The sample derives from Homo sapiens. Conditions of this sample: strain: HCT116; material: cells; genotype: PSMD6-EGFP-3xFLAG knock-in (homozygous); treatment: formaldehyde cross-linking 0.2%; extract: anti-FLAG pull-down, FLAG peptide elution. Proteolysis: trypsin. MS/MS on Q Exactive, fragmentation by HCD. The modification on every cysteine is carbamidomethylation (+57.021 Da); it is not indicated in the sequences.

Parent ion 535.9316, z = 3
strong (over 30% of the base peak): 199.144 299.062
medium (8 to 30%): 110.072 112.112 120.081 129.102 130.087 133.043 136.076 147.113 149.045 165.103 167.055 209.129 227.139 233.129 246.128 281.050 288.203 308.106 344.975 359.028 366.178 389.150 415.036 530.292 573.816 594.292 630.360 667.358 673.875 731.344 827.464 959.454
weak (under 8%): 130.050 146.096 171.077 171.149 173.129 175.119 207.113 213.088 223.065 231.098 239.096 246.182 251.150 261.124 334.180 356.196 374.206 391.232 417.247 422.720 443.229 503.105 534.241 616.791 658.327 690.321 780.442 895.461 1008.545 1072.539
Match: [+26.0157]-ISFCLDIHNM[+15.9949]SVK
Assignment confidence: fairly high
Backbone bonds with an ion: 9 of 12; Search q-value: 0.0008; Species: Homo sapiens; Measured neutral mass: 1604.773 Da; Residues the ladder does not order: I1-S2, N9-S11
Labelled peaks: 110.07 Imm-H, 112.11 a1, 120.08 Imm-F, 129.10 y1-H2O, 130.09 y1-NH3, 133.04 Imm-C(cam), 147.11 y1, 199.14 a2, 209.13 b2-H2O, 227.14 b2, 246.18 y2, 334.18 y6-CH4SO(2+), 356.20 b3-H2O, 366.18 y6(2+), 374.21 b3, 389.15 int CLD, 422.72 y7(2+), 530.29 y5-CH4SO, 534.24 b4, 594.29 y5, 616.79 y10(2+), 658.33 y11-CH4SO(2+), 690.32 y11(2+), 731.34 y6, 895.46 y8-CH4SO, 959.45 y8, 1008.55 y9-CH4SO, 1072.54 y9